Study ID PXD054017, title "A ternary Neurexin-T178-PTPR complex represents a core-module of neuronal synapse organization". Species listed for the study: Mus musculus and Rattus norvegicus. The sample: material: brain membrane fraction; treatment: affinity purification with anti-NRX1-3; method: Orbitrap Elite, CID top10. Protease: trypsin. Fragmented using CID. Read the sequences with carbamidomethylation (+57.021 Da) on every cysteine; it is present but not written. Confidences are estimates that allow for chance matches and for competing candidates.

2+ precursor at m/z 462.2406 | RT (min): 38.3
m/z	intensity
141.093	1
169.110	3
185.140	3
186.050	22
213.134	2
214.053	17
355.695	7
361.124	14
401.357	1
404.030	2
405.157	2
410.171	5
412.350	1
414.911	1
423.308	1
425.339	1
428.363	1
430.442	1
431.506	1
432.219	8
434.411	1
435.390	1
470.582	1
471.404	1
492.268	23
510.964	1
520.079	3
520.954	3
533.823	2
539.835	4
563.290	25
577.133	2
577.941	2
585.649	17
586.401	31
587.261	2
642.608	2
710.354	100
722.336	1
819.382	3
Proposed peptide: NVFAGM[Oxidation]IR
Probability: 90%
Calculated mass: 922.4695 Da | Mass error: -3.1 ppm | Share of listed intensity explained: 49% | Observed mass: 922.467 Da
Marked peaks: b_4 = 432.219; y_4 = 492.268; y_5 = 563.290; y_6 = 710.354